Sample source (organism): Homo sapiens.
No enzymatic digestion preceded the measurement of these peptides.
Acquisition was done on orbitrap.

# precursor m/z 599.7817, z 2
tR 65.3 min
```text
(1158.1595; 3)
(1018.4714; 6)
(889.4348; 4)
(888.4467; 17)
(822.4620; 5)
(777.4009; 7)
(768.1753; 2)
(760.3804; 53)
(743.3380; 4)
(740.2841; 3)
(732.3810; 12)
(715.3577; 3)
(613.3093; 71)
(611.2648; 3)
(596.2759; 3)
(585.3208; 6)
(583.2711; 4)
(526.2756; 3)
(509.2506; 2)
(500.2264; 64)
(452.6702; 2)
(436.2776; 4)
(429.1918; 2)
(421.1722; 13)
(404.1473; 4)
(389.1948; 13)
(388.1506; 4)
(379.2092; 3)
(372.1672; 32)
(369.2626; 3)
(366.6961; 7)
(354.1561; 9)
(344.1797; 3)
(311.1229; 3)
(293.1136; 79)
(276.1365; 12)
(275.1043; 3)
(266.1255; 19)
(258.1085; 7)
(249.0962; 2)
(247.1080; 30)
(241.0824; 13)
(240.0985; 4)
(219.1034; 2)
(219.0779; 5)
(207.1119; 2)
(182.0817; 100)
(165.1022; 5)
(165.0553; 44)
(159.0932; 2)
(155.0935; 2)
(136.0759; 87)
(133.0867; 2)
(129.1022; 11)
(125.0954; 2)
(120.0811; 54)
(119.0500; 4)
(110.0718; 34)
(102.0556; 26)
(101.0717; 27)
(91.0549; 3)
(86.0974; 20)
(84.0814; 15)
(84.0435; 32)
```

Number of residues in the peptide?
It contains 9 residues.

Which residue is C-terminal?
The residue is tyrosine (Y).

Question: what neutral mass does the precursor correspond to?
First m/z − 1.00728, then × 2: 1197.549 Da.

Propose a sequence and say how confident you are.
AYHQLFQEY (99%)

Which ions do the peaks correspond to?
182.0817,y1 +Y
311.1229,y2 +E
372.1672,b3 +AYH
500.2264,b4 +Q
613.3093,b5 +L
760.3804,b6 +F
888.4467,b7 +Q
509.2506,b8^2+ +E
293.1136,y2-H2O
421.1722,y3-H2O
354.1561,b3-H2O
207.1119,a2
732.3810,a6
240.0985,int. QE-H2O
258.1085,int. QE
266.1255,int. HQ
276.1365,int. FQ
379.2092,int. HQL
429.1918,int. YHQ
526.2756,int. HQLF
84.0435,E-H2O immonium
86.0974,L/I immonium
101.0717,Q immonium
102.0556,E immonium
110.0718,H immonium
120.0811,F immonium
136.0759,Y immonium

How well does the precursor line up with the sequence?
Theoretical m/z 599.7800; mass error +2.8 ppm.

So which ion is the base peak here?
m/z 182.0817 is assigned as y1, that is, the last residue (Y), charge 1+.

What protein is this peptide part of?
NF-kappa-B essential modulator (IKBKG, Q9Y6K9), residues 233 to 241.

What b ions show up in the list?
b3, b4, b5, b6, b7 and b8.